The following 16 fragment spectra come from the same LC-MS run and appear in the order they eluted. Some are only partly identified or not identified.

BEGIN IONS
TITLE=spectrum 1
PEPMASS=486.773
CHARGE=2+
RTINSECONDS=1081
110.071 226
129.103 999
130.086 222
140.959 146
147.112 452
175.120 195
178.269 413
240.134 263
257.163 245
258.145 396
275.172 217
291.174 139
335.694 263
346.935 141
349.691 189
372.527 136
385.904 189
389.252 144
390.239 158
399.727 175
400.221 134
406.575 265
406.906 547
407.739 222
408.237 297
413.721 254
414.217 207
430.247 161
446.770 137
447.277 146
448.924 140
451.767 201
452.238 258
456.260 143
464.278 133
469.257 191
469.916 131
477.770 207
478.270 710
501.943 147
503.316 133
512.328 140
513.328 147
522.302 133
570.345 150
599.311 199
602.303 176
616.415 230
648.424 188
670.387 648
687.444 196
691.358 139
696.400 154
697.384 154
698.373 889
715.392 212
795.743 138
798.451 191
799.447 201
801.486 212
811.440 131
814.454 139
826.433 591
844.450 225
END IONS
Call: no peptide assigned
Neutral mass: 971.531 Da

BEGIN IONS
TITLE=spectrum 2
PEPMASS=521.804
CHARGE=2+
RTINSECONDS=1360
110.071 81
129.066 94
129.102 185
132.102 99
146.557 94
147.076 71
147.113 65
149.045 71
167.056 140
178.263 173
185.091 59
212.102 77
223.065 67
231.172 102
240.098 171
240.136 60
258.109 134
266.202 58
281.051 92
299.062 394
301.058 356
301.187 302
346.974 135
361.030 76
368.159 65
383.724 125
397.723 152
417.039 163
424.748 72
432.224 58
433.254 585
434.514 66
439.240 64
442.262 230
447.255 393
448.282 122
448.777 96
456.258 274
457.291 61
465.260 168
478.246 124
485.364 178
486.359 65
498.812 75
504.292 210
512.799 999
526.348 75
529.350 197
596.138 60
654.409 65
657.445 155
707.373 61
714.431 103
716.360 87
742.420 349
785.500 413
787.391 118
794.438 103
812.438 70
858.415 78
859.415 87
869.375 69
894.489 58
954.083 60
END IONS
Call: EQQKRAAVL (95%)
Backbone bonds with an ion: 6 of 8
Neutral mass: 1041.593 Da
Marked peaks: 512.80 -> parent-H2O^2; 785.50 -> y(7); 447.26 -> b(8)-H2O^2; 456.26 -> b(8)^2; 529.35 -> y(5); 240.10 -> b(2)-H2O; 657.45 -> y(6); 397.72 -> b(7)-H2O^2; 258.11 -> b(2); 794.44 -> b(7)-H2O; 231.17 -> y(2); 132.10 -> y(1); 448.78 -> y(8)-NH3^2; 812.44 -> b(7); 368.16 -> b(3)-H2O; 457.29 -> y(8)^2; 894.49 -> b(8)-NH3

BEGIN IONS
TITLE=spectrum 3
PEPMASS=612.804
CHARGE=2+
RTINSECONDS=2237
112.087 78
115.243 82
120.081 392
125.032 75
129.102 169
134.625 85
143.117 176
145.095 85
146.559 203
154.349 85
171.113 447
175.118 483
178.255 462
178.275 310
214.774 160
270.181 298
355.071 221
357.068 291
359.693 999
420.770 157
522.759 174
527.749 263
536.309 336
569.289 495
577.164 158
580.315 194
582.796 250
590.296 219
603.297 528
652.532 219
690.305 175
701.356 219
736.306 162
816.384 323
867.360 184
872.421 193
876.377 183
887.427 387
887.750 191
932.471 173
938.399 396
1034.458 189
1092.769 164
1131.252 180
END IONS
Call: unknown
Neutral mass: 1223.593 Da

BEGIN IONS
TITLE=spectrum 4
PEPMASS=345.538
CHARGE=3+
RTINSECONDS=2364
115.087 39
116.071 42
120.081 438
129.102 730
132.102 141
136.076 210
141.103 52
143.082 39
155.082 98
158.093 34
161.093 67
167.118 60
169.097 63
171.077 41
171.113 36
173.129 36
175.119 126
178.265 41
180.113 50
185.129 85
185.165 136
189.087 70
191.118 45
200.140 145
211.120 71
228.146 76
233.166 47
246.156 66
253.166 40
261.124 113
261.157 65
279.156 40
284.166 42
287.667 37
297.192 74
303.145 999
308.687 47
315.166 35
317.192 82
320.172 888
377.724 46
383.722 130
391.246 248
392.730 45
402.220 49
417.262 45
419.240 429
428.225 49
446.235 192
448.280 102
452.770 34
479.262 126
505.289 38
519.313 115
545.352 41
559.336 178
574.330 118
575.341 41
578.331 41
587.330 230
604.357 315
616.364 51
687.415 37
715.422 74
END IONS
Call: YRVPAKSTL (99%)
Backbone bonds with an ion: 6 of 8
Neutral mass: 1033.592 Da
Marked peaks: 303.15 -> b(2)-NH3; 320.17 -> b(2); 419.24 -> b(3); 391.25 -> a(3); 587.33 -> b(5); 136.08 -> imm(Y); 559.34 -> a(5); 200.14 -> internal AK; 132.10 -> y(1); 519.31 -> y(5); 448.28 -> y(4); 297.19 -> internal PAK; 715.42 -> b(6); 189.09 -> internal ST; 161.09 -> internal ST-CO; 169.10 -> internal PA; 141.10 -> internal PA-CO; 616.36 -> y(6); 308.69 -> y(6)^2; 392.73 -> b(7)-H2O^2; 171.08 -> internal ST-H2O

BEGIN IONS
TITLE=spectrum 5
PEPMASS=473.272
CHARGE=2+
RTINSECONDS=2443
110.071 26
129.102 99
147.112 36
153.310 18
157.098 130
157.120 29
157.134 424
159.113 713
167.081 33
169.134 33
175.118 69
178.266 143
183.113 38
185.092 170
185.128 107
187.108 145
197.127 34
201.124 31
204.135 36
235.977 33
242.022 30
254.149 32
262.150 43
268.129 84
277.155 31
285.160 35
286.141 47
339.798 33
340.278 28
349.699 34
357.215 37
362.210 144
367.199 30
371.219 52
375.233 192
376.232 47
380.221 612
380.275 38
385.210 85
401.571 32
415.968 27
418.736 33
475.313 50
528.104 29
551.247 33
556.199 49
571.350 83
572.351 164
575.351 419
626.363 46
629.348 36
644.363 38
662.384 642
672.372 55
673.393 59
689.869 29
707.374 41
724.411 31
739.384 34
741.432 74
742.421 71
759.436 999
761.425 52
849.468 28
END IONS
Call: SVPSTVISR (95%)
Backbone bonds with an ion: 6 of 8
Neutral mass: 944.529 Da
Marked peaks: 759.44 -> y(7); 159.11 -> a(2); 662.38 -> y(6); 380.22 -> y(7)^2; 575.35 -> y(5); 375.23 -> y(3); 185.09 -> internal PS; 187.11 -> b(2); 157.10 -> internal PS-CO; 385.21 -> internal VPST; 268.13 -> internal PST-H2O; 741.43 -> y(7)-H2O; 175.12 -> y(1); 371.22 -> y(7)-H2O^2; 286.14 -> internal PST; 262.15 -> y(2); 183.11 -> internal TV-H2O; 197.13 -> internal VP; 167.08 -> internal PS-H2O; 169.13 -> internal VP-CO; 201.12 -> internal TV

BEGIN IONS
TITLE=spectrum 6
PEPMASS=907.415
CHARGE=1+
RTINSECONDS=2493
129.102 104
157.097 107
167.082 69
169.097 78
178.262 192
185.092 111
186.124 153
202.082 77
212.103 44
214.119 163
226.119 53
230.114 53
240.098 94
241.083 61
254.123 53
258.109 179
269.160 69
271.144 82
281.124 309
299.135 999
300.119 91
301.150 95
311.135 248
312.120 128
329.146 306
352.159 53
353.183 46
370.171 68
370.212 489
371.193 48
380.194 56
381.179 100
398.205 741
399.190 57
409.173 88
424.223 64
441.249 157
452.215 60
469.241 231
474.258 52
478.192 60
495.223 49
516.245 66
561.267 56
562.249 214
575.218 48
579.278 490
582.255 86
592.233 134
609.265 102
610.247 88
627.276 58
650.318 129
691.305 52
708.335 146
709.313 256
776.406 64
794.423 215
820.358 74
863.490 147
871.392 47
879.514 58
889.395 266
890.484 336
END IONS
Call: QEAPSNVY (90%)
Backbone bonds with an ion: 3 of 7
Neutral mass: 906.408 Da
Marked peaks: 299.14 -> internal PSN; 398.21 -> internal PSNV; 579.28 -> y(5); 281.12 -> internal PSN-H2O; 329.15 -> b(3); 709.31 -> b(7)-NH3; 562.25 -> y(5)-NH3; 258.11 -> b(2); 708.34 -> b(7)-H2O; 650.32 -> y(6); 609.27 -> b(6)-H2O; 301.15 -> a(3); 610.25 -> b(6)-NH3; 409.17 -> b(4)-NH3; 370.17 -> internal APSN; 627.28 -> b(6); 561.27 -> y(5)-H2O; 230.11 -> a(2); 495.22 -> b(5)-H2O

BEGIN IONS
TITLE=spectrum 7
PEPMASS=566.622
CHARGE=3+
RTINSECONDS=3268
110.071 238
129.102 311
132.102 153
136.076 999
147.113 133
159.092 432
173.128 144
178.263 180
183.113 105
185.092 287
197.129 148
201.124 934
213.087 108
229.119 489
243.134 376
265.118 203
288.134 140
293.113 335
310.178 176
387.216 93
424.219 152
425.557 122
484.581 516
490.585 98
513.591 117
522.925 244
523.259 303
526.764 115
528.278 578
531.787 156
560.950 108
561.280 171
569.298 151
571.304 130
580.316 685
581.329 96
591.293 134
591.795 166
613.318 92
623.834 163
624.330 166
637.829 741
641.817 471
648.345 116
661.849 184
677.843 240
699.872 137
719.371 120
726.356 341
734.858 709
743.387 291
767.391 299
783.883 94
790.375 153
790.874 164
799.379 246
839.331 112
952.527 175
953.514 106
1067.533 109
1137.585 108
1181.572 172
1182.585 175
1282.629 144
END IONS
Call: DPSKEPERVVHYEI (98%)
Backbone bonds with an ion: 7 of 13
Neutral mass: 1696.844 Da
Marked peaks: 136.08 -> imm(Y); 637.83 -> b(11)^2; 528.28 -> y(13)^3; 243.13 -> y(2)-H2O; 743.39 -> y(12)^2; 185.09 -> a(2); 110.07 -> imm(H); 561.28 -> parent-NH3^3 iso1; 132.10 -> y(1); 569.30 -> b(10)^2; 699.87 -> y(11)^2; 571.30 -> y(9)^2; 560.95 -> parent-NH3^3; 213.09 -> b(2); 1137.59 -> b(10); 783.88 -> b(13)^2

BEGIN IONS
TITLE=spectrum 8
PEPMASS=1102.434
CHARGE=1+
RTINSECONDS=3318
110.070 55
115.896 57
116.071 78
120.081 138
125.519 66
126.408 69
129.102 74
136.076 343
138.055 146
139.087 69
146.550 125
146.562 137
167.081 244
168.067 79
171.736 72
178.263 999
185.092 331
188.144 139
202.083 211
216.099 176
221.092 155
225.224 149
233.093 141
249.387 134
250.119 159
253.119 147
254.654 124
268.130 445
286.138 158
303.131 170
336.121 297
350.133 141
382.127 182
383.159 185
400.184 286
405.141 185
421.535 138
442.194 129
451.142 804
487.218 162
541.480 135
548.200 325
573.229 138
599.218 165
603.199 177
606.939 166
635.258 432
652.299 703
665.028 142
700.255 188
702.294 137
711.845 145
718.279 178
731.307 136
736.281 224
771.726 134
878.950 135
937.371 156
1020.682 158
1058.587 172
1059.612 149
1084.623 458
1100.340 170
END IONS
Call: YGDDPSTNSF (95%)
Backbone bonds with an ion: 7 of 9
Neutral mass: 1101.427 Da
Marked peaks: 451.14 -> b(4); 652.30 -> y(6); 635.26 -> y(6)-NH3; 136.08 -> imm(Y); 548.20 -> b(5); 336.12 -> b(3); 400.18 -> internal PSTN; 736.28 -> b(7); 718.28 -> b(7)-H2O; 303.13 -> internal STN; 487.22 -> internal PSTNS; 937.37 -> b(9); 221.09 -> b(2); 253.12 -> y(2); 120.08 -> imm(F)

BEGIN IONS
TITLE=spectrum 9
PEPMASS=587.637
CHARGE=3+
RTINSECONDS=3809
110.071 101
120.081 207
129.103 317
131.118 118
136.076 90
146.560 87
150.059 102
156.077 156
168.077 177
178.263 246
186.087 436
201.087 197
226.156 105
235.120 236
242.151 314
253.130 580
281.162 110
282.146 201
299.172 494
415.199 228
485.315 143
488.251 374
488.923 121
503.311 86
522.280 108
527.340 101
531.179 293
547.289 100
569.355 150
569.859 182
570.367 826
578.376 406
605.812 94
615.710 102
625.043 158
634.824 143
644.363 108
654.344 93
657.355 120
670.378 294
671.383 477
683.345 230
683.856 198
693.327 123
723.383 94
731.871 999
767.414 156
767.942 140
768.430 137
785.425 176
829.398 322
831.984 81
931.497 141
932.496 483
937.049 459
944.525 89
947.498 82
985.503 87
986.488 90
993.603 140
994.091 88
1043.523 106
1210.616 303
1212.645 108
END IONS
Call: QGIPPSGPAGELKFEPH (90%)
Backbone bonds with an ion: 6 of 16
Neutral mass: 1759.889 Da
Marked peaks: 731.87 -> y(14)^2; 253.13 -> y(2); 299.17 -> b(3); 186.09 -> b(2); 488.25 -> y(14)^3; 235.12 -> y(2)-H2O; 683.35 -> y(13)^2; 120.08 -> imm(F); 282.15 -> b(3)-NH3; 168.08 -> b(2)-H2O; 156.08 -> y(1); 634.82 -> y(12)^2; 281.16 -> b(3)-H2O; 110.07 -> imm(H)

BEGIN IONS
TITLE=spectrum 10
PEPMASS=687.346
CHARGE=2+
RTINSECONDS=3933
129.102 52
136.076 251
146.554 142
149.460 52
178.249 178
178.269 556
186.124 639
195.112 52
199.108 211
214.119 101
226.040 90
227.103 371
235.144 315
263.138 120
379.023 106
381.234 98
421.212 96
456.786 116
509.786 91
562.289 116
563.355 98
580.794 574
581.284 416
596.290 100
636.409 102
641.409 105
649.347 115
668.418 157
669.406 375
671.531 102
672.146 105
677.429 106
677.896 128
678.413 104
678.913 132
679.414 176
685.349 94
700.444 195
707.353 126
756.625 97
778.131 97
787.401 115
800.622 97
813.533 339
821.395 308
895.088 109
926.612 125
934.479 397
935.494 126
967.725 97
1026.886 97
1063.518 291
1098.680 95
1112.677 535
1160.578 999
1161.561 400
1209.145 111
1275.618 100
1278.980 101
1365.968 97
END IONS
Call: NVPELNSINMSR (90%)
Backbone bonds with an ion: 5 of 11
Neutral mass: 1372.677 Da
Marked peaks: 1160.58 -> y(10); 186.12 -> a(2); 580.79 -> y(10)^2; 934.48 -> y(8); 821.40 -> y(7); 1063.52 -> y(9); 707.35 -> y(6); 214.12 -> b(2)

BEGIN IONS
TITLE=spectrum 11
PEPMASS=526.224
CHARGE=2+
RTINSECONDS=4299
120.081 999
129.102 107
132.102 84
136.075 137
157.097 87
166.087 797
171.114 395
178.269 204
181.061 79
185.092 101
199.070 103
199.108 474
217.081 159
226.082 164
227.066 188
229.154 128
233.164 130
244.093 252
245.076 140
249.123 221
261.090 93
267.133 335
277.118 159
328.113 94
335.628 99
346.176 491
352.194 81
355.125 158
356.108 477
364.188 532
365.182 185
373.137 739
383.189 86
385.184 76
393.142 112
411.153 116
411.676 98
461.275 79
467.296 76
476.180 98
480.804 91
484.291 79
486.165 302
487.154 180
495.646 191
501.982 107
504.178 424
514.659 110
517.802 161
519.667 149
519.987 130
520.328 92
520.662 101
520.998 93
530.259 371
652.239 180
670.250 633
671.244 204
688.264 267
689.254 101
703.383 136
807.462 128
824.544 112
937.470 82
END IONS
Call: QDEMPSPTF (99%)
Backbone bonds with an ion: 6 of 8
Neutral mass: 1050.433 Da
Marked peaks: 120.08 -> imm(F); 166.09 -> y(1); 373.14 -> b(3); 670.25 -> b(6)-H2O; 364.19 -> y(3); 346.18 -> y(3)-H2O; 356.11 -> b(3)-NH3; 199.11 -> internal PT; 504.18 -> b(4); 171.11 -> internal PT-CO; 530.26 -> y(5)-H2O; 267.13 -> y(2); 486.17 -> b(4)-H2O; 688.26 -> b(6); 244.09 -> b(2); 249.12 -> y(2)-H2O; 671.24 -> b(6)-NH3; 227.07 -> b(2)-NH3; 487.15 -> b(4)-NH3; 226.08 -> b(2)-H2O; 217.08 -> internal DE-CO; 355.13 -> b(3)-H2O; 245.08 -> internal DE; 185.09 -> internal PS; 476.18 -> a(4); 261.09 -> internal EM; 157.10 -> internal PS-CO

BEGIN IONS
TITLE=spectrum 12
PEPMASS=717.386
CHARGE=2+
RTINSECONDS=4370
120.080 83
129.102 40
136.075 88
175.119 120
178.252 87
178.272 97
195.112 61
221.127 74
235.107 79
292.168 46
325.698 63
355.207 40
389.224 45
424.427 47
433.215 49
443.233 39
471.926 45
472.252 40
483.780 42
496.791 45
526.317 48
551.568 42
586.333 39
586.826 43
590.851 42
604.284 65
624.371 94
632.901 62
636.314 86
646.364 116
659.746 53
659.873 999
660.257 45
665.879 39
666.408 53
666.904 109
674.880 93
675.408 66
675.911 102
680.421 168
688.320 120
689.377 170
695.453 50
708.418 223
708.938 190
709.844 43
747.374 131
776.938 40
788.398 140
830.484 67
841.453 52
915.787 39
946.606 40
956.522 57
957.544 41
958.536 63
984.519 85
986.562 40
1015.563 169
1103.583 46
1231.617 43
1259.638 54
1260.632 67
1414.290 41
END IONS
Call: DFRGQLAPVFQR (99%)
Backbone bonds with an ion: 9 of 11
Neutral mass: 1432.757 Da
Marked peaks: 659.87 -> y(11)^2; 1015.56 -> y(9); 788.40 -> b(7); 175.12 -> y(1); 646.36 -> y(5); 984.52 -> b(9); 120.08 -> imm(F); 235.11 -> a(2); 1260.63 -> b(11) iso1; 830.48 -> y(7); 604.28 -> b(5); 958.54 -> y(8); 956.52 -> a(9); 1259.64 -> b(11); 433.22 -> y(3)-NH3; 472.25 -> internal PVFQ; 443.23 -> b(8)^2; 586.33 -> y(10)^2

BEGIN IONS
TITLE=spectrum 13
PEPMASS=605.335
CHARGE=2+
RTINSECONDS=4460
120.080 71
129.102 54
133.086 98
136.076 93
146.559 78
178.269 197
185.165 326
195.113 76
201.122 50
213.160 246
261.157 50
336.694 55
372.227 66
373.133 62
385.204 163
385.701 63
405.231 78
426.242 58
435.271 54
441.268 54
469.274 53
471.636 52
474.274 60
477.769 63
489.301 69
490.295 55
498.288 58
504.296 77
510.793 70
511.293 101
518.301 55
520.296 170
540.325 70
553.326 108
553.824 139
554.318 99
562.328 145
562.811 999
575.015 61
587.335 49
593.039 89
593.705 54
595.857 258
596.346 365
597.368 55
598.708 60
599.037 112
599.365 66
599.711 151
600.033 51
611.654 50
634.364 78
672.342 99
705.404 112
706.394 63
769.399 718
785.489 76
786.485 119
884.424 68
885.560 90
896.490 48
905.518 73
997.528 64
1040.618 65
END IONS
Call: IVIDPPWQNK (90%)
Backbone bonds with an ion: 5 of 9
Neutral mass: 1208.655 Da
Marked peaks: 769.40 -> y(6); 185.17 -> a(2); 213.16 -> b(2); 385.20 -> y(6)^2; 672.34 -> y(5); 884.42 -> y(7); 997.53 -> y(8); 129.10 -> y(1)-H2O; 441.27 -> b(4); 261.16 -> y(2)

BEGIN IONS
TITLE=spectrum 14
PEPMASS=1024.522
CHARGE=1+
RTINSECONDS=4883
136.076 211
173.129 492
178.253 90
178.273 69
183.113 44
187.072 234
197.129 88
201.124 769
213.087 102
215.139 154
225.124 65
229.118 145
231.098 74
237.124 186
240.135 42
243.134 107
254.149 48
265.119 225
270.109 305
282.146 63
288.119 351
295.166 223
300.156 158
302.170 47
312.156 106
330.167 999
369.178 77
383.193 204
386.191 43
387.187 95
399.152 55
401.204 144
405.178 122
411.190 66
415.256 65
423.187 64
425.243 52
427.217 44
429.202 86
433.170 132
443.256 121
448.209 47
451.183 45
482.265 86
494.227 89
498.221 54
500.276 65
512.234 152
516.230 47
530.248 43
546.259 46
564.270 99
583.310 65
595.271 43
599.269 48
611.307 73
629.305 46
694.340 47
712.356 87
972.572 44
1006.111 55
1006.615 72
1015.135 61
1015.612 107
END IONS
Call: TVEIGETYL (95%)
Backbone bonds with an ion: 6 of 8
Neutral mass: 1023.515 Da
Marked peaks: 330.17 -> b(3); 201.12 -> b(2); 173.13 -> a(2); 288.12 -> internal GET; 270.11 -> internal GET-H2O; 187.07 -> internal GE; 265.12 -> internal TY; 295.17 -> y(2); 136.08 -> imm(Y); 237.12 -> internal TY-CO; 300.16 -> internal EIG; 215.14 -> internal EI-CO; 229.12 -> internal VE; 401.20 -> internal IGET; 443.26 -> b(4); 243.13 -> internal EI; 213.09 -> internal ET-H2O; 564.27 -> y(5)-H2O; 712.36 -> b(7)-H2O; 429.20 -> internal EIGE; 482.27 -> b(5)-H2O; 231.10 -> internal ET; 611.31 -> b(6)-H2O; 415.26 -> a(4); 500.28 -> b(5); 225.12 -> internal EI-H2O; 282.15 -> internal EIG-H2O; 425.24 -> b(4)-H2O; 302.17 -> a(3); 629.31 -> b(6); 451.18 -> internal GETY

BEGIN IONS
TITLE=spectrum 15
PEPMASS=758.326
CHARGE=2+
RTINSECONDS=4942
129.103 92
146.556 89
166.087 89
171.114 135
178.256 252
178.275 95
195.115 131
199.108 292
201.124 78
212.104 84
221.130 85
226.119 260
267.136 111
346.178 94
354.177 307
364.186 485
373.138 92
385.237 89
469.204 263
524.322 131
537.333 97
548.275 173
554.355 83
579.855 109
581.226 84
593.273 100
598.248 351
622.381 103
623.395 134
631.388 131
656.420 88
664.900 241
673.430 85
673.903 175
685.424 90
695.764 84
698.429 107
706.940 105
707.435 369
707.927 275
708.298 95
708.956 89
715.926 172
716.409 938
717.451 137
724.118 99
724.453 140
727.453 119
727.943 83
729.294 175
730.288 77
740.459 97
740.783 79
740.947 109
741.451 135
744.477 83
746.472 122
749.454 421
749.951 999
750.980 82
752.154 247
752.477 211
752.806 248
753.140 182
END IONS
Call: [-17.0265]-QQPQQDEMPSPTF (90%)
Backbone bonds with an ion: 6 of 12
Neutral mass: 1514.637 Da
Marked peaks: 364.19 -> y(3); 548.28 -> y(5); 267.14 -> y(2); 593.27 -> b(5); 708.30 -> b(6); 346.18 -> y(3)-H2O; 166.09 -> y(1); 212.10 -> a(2)

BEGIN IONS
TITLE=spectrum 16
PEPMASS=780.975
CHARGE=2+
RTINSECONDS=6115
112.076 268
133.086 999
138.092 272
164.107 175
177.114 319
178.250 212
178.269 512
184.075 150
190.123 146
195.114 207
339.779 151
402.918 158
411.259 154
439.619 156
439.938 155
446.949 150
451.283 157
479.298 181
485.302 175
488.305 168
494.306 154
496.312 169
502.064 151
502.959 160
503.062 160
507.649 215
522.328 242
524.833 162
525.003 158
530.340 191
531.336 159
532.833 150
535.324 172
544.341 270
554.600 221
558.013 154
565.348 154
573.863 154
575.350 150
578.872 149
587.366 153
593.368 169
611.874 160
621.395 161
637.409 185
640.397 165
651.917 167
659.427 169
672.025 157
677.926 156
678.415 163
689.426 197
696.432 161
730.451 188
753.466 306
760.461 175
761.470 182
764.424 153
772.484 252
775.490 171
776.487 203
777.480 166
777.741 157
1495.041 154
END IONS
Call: unassigned
Neutral mass: 1559.935 Da

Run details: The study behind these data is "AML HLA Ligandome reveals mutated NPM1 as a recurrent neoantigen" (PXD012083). The sample was prepared from Homo sapiens. Conditions of this sample: clinical group: acute myeloid leukemia; extract: HLA-bound peptides (immunoprecipitation). Enzyme field: none; sample not digested. The spectra were recorded with HCD fragmentation.